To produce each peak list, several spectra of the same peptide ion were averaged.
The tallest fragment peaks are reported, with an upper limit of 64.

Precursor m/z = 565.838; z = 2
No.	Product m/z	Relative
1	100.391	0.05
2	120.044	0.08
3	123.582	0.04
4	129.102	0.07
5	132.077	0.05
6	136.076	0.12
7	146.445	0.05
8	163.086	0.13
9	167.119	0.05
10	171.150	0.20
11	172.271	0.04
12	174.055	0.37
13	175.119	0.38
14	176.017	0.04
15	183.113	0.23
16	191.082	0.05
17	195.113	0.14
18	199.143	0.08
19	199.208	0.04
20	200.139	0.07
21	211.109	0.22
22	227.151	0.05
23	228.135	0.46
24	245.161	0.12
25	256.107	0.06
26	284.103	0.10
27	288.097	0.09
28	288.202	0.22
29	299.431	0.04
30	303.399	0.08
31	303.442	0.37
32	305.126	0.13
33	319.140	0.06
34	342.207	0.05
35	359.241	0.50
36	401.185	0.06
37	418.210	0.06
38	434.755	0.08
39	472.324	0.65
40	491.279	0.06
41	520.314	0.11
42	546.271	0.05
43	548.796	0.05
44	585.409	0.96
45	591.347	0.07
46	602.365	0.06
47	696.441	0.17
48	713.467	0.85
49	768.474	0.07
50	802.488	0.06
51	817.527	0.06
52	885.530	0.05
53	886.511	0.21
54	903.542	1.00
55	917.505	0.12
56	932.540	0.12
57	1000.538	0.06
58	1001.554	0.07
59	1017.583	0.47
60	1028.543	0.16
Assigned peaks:
903.542 y7
585.409 y5
713.467 y6
472.324 y4
359.241 y3
1017.583 y8
228.135 b2
175.119 y1
211.109 b2-NH3
288.202 y2
886.511 y7-NH3
696.441 y6-NH3
305.126 internal-NW[+3.9949]
200.139 a2
319.140 internal-W[+3.9949]Q
401.185 b3-NH3
418.210 b3
546.271 b4
Top hit: INW[+3.9949]QLLAIR [very strong]
Monoisotopic mass: 1129.6608 Da
Share of listed intensity explained: 62%
Bond coverage: 8 of 8
Species: Escherichia coli
Residues whose order the peaks leave open: none

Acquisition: Taxon: Escherichia coli. Fragmentation: HCD.